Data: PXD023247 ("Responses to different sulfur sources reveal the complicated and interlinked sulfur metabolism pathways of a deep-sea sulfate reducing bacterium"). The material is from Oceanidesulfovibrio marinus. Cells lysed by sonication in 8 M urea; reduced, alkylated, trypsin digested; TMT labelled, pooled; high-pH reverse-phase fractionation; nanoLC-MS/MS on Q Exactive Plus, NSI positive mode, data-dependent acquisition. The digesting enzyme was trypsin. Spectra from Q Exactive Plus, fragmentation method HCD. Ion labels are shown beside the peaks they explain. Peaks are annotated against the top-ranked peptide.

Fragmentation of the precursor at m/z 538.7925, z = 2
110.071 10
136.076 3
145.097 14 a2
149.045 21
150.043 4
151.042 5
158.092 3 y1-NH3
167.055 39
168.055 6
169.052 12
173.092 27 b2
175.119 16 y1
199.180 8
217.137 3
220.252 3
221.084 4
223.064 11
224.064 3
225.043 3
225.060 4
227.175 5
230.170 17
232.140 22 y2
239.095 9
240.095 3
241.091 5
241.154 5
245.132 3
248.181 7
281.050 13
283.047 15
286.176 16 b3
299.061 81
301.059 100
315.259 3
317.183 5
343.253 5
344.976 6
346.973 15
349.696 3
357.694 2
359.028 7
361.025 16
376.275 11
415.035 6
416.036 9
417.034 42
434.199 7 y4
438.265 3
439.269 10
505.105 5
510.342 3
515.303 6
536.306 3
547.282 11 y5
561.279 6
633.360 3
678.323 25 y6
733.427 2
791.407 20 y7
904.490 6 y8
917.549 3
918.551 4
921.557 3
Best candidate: TAIIMLSDGR
Chance of being right: 99%
PTMs: none | Calculated monoisotopic mass: 1075.5696 Da | Explained intensity: 22% | Bond coverage: 7 of 9 | Protein: OmpA-like domain-containing protein (DQK91_12675, A0A6P1ZG84) | Protein positions: 139-148 | Organism: Oceanidesulfovibrio marinus